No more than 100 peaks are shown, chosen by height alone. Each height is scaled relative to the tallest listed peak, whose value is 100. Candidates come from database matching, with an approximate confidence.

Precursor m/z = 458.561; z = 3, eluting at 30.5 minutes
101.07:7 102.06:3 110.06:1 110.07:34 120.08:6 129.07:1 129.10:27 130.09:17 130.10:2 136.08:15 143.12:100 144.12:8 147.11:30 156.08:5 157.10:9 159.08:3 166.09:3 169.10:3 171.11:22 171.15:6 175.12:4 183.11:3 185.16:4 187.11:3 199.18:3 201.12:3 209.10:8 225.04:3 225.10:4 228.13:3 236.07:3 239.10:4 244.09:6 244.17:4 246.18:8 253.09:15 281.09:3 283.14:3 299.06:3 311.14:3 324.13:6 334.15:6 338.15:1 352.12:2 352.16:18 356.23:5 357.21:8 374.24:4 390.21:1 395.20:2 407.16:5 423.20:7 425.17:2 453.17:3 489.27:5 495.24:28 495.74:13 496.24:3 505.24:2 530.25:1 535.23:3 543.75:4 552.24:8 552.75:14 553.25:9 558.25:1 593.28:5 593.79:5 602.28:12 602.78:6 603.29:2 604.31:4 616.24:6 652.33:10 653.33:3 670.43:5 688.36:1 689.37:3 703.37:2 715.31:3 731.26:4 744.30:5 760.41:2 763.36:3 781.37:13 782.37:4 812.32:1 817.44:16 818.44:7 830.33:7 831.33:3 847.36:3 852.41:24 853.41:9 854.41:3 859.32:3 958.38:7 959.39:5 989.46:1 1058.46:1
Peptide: AVVDHAEYDQVK (almost certain, 99%)
Molecular formula: C60H92N16O21
Protein's organism: Drosophila melanogaster
Measured neutral mass: 1372.661 Da
Residues the ladder does not order: A1-V2
Explained peaks: y1 +K (147.11), y2 +V (246.18), y3 +Q (374.24), y4 +D (489.27), y5 +Y (652.33), y6 +E (781.37), y7 +A (852.41), y8 +H (989.46), y8++ (495.24), y9++ +D (552.75), y10++ +V (602.28), b2 +AV (171.11), y1-H2O (129.10), y1-NH3 (130.09), y3-H2O (356.23), y3-NH3 (357.21), y6-H2O (763.36), y9-H2O++ (543.75), y10-H2O++ (593.28), a2 (143.12), int(HA) (209.10), int(DH-CO) (225.10), int(QV) (228.13), int(DQ) (244.09), int(DH) (253.09), int(DHA) (324.13), int(HAE) (338.15), int(VDH) (352.16), int(YDQ) (407.16), int(VDHA) (423.20), int(DHAE) (453.17), immonium Q (101.07), immonium E (102.06), immonium H (110.07), immonium Y (136.08), a2 13C (144.12), y8++ 13C (495.74), y9++ 13C (553.25), y10-H2O++ 13C (593.79), y10++ 13C (602.78), y10++ 13C2 (603.29), y5 13C (653.33), y6 13C (782.37), y7 13C (853.41), y7 13C2 (854.41)

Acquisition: The sample under study is from Drosophila melanogaster. Proteins were digested with trypsin. Spectra were acquired by HCD fragmentation; the instrument was Q Exactive.